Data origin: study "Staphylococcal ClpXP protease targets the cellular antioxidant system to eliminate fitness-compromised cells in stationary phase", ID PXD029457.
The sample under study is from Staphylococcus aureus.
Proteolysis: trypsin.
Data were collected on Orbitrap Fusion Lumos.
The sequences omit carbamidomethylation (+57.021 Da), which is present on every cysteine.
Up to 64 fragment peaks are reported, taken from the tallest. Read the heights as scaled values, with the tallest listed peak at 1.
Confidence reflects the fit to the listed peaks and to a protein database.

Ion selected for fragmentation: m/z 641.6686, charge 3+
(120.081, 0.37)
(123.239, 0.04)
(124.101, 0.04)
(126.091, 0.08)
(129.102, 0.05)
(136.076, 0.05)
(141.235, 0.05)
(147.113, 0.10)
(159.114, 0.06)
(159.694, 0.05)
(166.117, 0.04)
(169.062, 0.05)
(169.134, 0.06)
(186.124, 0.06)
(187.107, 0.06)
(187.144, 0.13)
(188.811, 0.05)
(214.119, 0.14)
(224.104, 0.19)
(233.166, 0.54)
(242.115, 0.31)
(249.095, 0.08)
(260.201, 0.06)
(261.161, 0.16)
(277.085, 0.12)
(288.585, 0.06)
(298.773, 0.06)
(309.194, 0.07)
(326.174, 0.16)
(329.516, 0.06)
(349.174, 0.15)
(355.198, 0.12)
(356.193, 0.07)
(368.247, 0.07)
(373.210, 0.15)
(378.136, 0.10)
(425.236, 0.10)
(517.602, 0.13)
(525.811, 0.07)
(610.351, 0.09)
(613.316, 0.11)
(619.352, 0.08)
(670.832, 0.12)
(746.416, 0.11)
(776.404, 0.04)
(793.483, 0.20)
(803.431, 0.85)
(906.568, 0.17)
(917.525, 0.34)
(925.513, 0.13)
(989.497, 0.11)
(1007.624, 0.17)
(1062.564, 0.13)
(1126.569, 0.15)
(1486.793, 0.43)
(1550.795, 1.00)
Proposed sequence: GTTLPIDVHLM[+15.9949]IENPEK
Conf.: 0.90
Chemical formula: C84H139N21O28S
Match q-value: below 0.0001
Neutral mass: 1921.984 Da
Order taken from the database: G1-L4, P5-I6, L10-N14, P15-E16
Annotated peaks: {"1550.795": "b14+", "1486.793": "y13-CH4SO+", "242.115": "b3-H2O+", "326.174": "PID internal", "373.210": "b4+", "1126.569": "y9+", "1062.564": "y9-CH4SO+", "355.198": "b4-H2O+", "670.832": "y11++", "613.316": "y10++", "989.497": "y8+", "147.113": "y1+", "356.193": "y6-H2O++", "187.107": "y3++", "129.102": "y1-H2O+"}